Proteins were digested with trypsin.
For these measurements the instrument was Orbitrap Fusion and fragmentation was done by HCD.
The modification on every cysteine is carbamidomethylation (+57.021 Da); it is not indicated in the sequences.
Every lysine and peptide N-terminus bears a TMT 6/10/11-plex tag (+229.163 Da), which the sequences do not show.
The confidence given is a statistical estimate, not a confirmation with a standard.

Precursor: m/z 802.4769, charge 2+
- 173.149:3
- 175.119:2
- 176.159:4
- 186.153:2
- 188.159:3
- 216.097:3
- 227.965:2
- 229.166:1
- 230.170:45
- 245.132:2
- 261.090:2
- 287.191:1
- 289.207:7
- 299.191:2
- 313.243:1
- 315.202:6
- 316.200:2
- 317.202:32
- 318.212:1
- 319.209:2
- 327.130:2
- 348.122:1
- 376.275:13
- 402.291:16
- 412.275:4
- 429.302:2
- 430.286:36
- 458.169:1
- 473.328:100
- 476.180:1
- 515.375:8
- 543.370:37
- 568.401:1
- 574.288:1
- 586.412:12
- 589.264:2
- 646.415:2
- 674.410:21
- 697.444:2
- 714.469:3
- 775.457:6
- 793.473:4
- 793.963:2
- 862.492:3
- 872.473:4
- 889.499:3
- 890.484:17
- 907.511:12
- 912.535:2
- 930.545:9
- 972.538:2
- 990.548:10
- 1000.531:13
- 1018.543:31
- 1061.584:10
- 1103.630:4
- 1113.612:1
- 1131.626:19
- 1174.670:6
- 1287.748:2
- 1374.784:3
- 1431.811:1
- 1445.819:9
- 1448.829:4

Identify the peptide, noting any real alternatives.
1. SIIMESQLPK (0.99)

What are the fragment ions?
int(SQ) at 216.097 | cleaved tag at 230.170 | int(IM) at 245.132 | int(ME) at 261.090 | a1 at 289.207 | b1 at 317.202 | int(MES) at 348.122 | y1 at 376.275 | a2 at 402.291 | b2-H2O at 412.275 | b2 at 430.286 | y2 at 473.328 | int(MESQ) at 476.180 | a3 at 515.375 | b3 at 543.370 | y3-H2O at 568.401 | y3 at 586.412 | a4 at 646.415 | b4 at 674.410 | y4-NH3 at 697.444 | y4 at 714.469 | precursor-H2O++ at 793.473 | precursor-NH3++ at 793.963 | a6 at 862.492 | b6-H2O at 872.473 | b6 at 890.484 | y6-H2O at 912.535 | y6 at 930.545 | a7 at 990.548 | b7-H2O at 1000.531 | b7 at 1018.543 | y7 at 1061.584 | a8 at 1103.630 | b8-H2O at 1113.612 | b8 at 1131.626 | y8 at 1174.670 | y9 at 1287.748

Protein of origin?
Titin (sls, Q9I7U4), residues 3498 to 3507; the same sequence is also encoded elsewhere (other genes: 1).